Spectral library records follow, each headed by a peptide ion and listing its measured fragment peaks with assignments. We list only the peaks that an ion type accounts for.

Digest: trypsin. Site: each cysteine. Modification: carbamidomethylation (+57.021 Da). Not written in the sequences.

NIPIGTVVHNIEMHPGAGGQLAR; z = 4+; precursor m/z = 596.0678
- m=175.1193 i=6 y1
- m=183.1491 i=45 internal IP-CO
- m=200.1391 i=100 a2
- m=211.1441 i=10 internal IP
- m=228.1339 i=15 b2
- m=237.1348 i=2 internal VH
- m=240.1339 i=6 internal GTV-H2O
- m=252.1093 i=5 internal HN
- m=258.1446 i=3 internal GTV
- m=268.1650 i=5 internal PIG
- m=269.1060 i=4 internal MH
- m=369.2131 i=5 internal PIGT
- m=468.2809 i=5 internal PIGTV
- m=567.3491 i=3 internal PIGTVV
- m=601.3431 i=8 y6
- m=672.3875 i=8 y7
- m=729.3976 i=19 y8
- m=826.4524 i=70 y9
- m=963.5118 i=7 y10
- m=1094.5603 i=6 y11
- m=1095.5471 i=4 b22-NH3^2
- m=1223.6085 i=6 y12
- m=1336.6897 i=3 y13
- m=1450.7181 i=4 y14
Estimated confidence: almost certain, 99%